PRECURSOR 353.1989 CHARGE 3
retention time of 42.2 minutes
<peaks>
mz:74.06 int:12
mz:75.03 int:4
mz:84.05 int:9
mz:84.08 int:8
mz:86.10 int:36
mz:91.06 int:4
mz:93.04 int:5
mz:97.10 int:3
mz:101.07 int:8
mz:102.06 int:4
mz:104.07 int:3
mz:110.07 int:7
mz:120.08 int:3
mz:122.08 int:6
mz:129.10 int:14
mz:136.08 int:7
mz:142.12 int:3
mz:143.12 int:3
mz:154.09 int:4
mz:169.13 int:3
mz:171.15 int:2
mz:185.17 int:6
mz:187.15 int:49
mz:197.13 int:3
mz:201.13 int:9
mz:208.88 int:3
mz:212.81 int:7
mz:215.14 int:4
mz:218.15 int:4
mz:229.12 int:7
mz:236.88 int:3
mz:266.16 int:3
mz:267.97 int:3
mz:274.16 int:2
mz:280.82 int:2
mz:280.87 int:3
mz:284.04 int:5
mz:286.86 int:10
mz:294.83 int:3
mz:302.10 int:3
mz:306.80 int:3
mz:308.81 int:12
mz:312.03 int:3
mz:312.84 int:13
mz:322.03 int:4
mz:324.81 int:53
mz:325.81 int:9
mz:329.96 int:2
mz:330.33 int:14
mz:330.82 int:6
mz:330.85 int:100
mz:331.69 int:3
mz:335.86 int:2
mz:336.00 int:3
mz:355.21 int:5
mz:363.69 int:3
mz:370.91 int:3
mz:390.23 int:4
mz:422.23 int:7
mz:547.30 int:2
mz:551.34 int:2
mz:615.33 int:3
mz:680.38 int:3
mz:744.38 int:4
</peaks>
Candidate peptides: {"TIVEM[Oxidation]LHKA": "very strong"}
Calculated monoisotopic mass: 1056.5638 Da
Error: +10.5 ppm
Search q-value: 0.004
Protein match: Mitotic checkpoint serine/threonine-protein kinase BUB1 beta (BUB1B, O60566)
Position in protein: 868-876
Protein's organism: Homo sapiens
Measured neutral mass: 1056.575 Da
Fragment assignments:
m/z 74.06: a1+
m/z 84.05: imm(E-H2O)
m/z 84.08: imm(K-NH3)
m/z 86.10: imm(L/I)
m/z 102.06: imm(E)
m/z 110.07: imm(H)
m/z 187.15: a2+
m/z 197.13: b2-H2O+
m/z 201.13: y2-NH3+
m/z 215.14: b2+
m/z 218.15: y2+
m/z 355.21: y3+
m/z 363.69: y6-H2O++
m/z 390.23: y7-CH4SO++
m/z 422.23: y7++
m/z 551.34: y5-CH4SO+
m/z 615.33: y5+
m/z 680.38: y6-CH4SO+
m/z 744.38: y6+

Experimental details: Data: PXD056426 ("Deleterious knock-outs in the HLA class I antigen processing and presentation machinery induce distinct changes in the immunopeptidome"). Organism(s): Homo sapiens. Recorded for this sample: strain: HAP1; material: cultured cells; extract: HLA class I immunopeptides (W6/32 immunoprecipitation). These are peptides measured without any protease digest. Fragmentation was carried out by HCD, with Q Exactive HF as the instrument.